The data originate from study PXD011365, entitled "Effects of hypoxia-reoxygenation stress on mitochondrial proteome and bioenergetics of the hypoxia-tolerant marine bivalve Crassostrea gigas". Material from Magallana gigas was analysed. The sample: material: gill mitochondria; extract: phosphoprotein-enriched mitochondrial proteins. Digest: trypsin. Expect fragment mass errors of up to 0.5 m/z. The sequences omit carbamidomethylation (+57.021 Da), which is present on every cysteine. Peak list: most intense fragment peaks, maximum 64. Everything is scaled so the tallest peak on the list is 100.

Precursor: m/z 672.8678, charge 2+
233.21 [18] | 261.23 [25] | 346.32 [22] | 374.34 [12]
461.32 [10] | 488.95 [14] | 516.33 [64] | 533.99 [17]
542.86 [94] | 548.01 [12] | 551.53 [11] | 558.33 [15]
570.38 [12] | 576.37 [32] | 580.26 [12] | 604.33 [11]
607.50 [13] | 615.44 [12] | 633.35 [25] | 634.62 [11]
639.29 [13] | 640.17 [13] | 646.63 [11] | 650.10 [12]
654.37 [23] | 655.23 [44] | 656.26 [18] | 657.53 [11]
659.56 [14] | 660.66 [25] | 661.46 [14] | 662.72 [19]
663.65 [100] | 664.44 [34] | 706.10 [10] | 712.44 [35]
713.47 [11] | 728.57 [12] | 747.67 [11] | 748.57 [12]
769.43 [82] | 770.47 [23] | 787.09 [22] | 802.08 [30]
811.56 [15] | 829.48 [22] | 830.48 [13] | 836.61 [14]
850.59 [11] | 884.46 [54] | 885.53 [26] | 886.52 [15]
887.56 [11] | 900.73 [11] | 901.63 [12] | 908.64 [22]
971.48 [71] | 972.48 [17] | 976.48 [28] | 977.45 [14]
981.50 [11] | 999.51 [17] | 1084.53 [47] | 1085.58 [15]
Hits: {"FILSDGPVGINGR": "99%"}
Calculated monoisotopic mass: 1343.7197 Da
Mass error: +1.0 ppm
Bond coverage: 7 of 12
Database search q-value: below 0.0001
Protein: Multiple PDZ domain protein (CGI_10010649, K1R7T1)
Location: 660-672
Interpreted peaks: 516.33 [y5] | 712.44 [y7] | 769.43 [y8] | 884.46 [y9] | 971.48 [y10] | 1084.53 [y11] | 542.86 [y11++] | 261.23 [b2] | 374.34 [b3] | 461.32 [b4] | 576.37 [b5] | 633.35 [b6] | 829.48 [b8] | 999.51 [b10] | 558.33 [b5-H2O] | 811.56 [b8-H2O] | 981.50 [b10-H2O] | 233.21 [a2] | 346.32 [a3] | 615.44 [y6 or b6-H2O] | 663.65 [precursor-H2O++] | 713.47 [y7 iso1] | 770.47 [y8 iso1] | 830.48 [b8 iso1] | 885.53 [y9 iso1] | 972.48 [y10 iso1] | 1085.58 [y11 iso1]